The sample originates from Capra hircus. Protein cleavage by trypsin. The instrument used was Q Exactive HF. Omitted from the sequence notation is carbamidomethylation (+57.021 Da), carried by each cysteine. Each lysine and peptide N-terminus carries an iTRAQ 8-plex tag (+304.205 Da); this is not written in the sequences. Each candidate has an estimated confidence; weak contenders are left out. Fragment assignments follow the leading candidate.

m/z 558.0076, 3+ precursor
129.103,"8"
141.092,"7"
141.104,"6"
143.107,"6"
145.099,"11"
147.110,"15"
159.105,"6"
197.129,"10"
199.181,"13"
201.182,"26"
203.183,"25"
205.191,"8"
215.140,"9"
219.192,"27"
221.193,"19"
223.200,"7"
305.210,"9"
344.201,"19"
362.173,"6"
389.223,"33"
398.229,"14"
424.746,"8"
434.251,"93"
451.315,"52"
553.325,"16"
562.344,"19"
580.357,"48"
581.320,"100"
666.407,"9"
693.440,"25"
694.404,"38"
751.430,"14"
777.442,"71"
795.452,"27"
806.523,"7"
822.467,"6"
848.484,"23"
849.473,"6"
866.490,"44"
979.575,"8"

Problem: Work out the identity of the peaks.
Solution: 451.315 y1 | 580.357 y2 | 693.440 y3 | 806.523 y4 | 434.251 b1 | 581.320 b2 | 694.404 b3 | 795.452 b4 | 866.490 b5 | 979.575 b6 | 562.344 y2-18 | 777.442 b4-18 | 848.484 b5-18 | 553.325 a2 | 666.407 a3 | 305.210 cleaved tag

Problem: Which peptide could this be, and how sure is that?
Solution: EFLTALLEK (confidence 0.99)

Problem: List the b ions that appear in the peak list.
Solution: b1, b2, b3, b4, b5 and b6.

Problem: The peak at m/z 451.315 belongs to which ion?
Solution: You are looking at y1 at m/z 451.315, which corresponds to the last residue (K), charge 1+.

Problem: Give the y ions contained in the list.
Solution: y1, y2, y3 and y4.